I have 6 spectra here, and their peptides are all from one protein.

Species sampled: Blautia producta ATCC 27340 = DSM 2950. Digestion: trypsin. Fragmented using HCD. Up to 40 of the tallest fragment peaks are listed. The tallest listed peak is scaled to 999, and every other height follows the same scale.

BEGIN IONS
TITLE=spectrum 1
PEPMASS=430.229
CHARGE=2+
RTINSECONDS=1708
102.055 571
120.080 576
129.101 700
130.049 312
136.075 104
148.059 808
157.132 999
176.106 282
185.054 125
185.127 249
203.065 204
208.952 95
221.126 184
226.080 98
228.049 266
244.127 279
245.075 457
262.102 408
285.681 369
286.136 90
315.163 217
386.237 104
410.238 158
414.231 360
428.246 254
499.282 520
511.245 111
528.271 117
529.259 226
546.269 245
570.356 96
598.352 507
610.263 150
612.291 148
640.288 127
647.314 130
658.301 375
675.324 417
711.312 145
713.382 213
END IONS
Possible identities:
* ALKDAVNE: 0.99
Matched peaks:
* 157.132 = a2
* 148.059 = y1
* 102.055 = immonium E
* 499.282 = b5
* 598.352 = b6
* 245.075 = y2-17
* 675.324 = y6
* 262.102 = y2
* 658.301 = y6-17
* 414.231 = internal KDAV
* 130.049 = y1-18
* 244.127 = internal KD
* 428.246 = b4
* 185.127 = b2
* 315.163 = internal KDA
* 410.238 = b4-18
* 570.356 = a6
* 286.136 = internal DAV

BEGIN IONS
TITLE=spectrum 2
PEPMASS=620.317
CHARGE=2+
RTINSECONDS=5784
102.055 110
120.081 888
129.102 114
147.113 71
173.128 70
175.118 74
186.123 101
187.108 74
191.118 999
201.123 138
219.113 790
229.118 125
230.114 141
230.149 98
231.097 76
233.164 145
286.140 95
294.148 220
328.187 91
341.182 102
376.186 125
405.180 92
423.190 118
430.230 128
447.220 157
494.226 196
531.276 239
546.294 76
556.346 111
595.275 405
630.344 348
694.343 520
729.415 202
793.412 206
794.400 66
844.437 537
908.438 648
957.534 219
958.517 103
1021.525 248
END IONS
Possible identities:
* AFIDVVTAEM(ox)K: 0.99
Matched peaks:
* 191.118 = a2
* 120.081 = immonium F
* 219.113 = b2
* 908.438 = y8
* 844.437 = y8-64
* 694.343 = y6
* 595.275 = y5
* 630.344 = y6-64
* 1021.525 = y9
* 531.276 = y5-64
* 294.148 = y2
* 793.412 = y7
* 729.415 = y7-64
* 494.226 = y4
* 447.220 = b4
* 201.123 = internal VT
* 430.230 = y4-64
* 376.186 = internal FID
* 229.118 = internal ID
* 423.190 = y3
* 129.102 = y1-18
* 102.055 = immonium E
* 230.149 = y2-64
* 405.180 = y3-18
* 328.187 = internal IDV
* 546.294 = b5
* 147.113 = y1
* 173.128 = internal VT-28

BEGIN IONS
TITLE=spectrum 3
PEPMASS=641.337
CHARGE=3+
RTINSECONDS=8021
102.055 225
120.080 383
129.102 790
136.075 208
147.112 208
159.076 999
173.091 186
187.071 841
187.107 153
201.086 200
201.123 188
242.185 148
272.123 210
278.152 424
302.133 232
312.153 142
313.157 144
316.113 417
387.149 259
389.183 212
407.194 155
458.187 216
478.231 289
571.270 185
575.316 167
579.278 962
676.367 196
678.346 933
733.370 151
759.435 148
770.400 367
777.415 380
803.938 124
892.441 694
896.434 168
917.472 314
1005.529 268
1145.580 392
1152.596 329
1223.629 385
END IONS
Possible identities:
* DAEAALKAFIDVVTAEMK: 0.99
Matched peaks:
* 159.076 = a2
* 579.278 = y5
* 678.346 = y6
* 187.071 = b2
* 129.102 = y1-18
* 892.441 = y8
* 278.152 = y2
* 316.113 = b3
* 1145.580 = b11
* 1223.629 = y11
* 120.080 = immonium F
* 777.415 = y7
* 770.400 = b8
* 1152.596 = y10
* 917.472 = b9
* 478.231 = y4
* 1005.529 = y9
* 387.149 = b4
* 302.133 = internal TAE
* 102.055 = immonium E
* 458.187 = b5
* 389.183 = y3-18
* 272.123 = internal AEA
* 147.112 = y1
* 201.086 = internal AE
* 676.367 = y12(2+)
* 201.123 = internal VT
* 173.091 = internal TA
* 571.270 = b6
* 407.194 = y3
* 242.185 = internal LK
* 803.938 = y15(2+)

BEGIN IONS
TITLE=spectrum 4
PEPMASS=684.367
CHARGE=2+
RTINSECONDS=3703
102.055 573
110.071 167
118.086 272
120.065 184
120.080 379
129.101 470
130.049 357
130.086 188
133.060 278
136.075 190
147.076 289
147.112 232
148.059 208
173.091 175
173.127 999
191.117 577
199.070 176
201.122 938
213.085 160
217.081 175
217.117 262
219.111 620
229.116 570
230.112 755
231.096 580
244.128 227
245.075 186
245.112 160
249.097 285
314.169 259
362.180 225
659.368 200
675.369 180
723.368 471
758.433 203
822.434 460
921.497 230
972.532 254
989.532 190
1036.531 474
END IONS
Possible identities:
* AFIDVVTAEM(ox)KK: 0.99
Matched peaks:
* 219.111 = b2
* 191.117 = a2
* 102.055 = immonium E
* 1036.531 = y9
* 723.368 = y6
* 129.101 = y1-18
* 822.434 = y7
* 120.080 = immonium F
* 314.169 = internal DVV
* 972.532 = y9-64
* 147.112 = y1
* 921.497 = y8
* 758.433 = y7-64
* 659.368 = y6-64
* 130.086 = y1-17

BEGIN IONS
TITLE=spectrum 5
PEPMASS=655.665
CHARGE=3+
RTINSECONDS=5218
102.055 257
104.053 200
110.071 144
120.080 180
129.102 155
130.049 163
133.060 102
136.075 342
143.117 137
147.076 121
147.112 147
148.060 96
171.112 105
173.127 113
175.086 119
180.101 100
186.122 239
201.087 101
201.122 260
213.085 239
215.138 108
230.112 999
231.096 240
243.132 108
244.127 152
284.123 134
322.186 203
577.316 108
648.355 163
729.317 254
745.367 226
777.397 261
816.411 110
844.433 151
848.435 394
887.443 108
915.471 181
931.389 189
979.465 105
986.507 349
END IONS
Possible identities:
* MNRTELVAAMAEATELSK: 0.99
Matched peaks:
* 848.435 = y8
* 986.507 = b9
* 777.397 = y7
* 102.055 = immonium E
* 745.367 = b6
* 104.053 = immonium M
* 915.471 = b8
* 648.355 = y6
* 129.102 = y1-18
* 844.433 = b7
* 147.112 = y1
* 577.316 = y5
* 979.465 = y9

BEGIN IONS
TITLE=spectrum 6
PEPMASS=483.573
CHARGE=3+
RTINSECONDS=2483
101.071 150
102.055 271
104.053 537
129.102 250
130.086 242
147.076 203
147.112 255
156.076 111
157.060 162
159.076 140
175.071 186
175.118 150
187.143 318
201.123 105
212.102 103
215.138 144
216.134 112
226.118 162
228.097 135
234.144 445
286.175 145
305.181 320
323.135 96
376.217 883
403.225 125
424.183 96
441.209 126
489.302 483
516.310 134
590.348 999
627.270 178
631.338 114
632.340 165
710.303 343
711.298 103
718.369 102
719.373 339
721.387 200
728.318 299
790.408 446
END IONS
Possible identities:
* NPQTGETMTIAASK: 0.99
Matched peaks:
* 590.348 = y6
* 376.217 = y4
* 104.053 = immonium M
* 489.302 = y5
* 234.144 = y2
* 710.303 = b7-18
* 305.181 = y3
* 187.143 = internal TI-28
* 728.318 = b7
* 102.055 = immonium E
* 147.112 = y1
* 129.102 = y1-18
* 130.086 = y1-17
* 721.387 = y7
* 627.270 = b6
* 226.118 = internal PQ
* 101.071 = immonium Q
* 286.175 = internal TIA
* 215.138 = internal TI
* 159.076 = internal TG
* 441.209 = b4
* 216.134 = y2-18
* 711.298 = b7-17
* 212.102 = b2
* 323.135 = b3-17
* 424.183 = b4-17

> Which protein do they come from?
HU family DNA-binding protein (GXM18_22690, A0ABX6JHC0).

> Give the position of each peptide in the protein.
MNRTELVAAMAEATELSK (1-18), DAEAALKAFIDVVTAEMK (20-37), AFIDVVTAEMK (27-37), AFIDVVTAEMKK (27-38), NPQTGETMTIAASK (62-75), ALKDAVNE (84-91).

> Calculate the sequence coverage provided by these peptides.
The protein has 91 residues and they cover 59 of them (65%).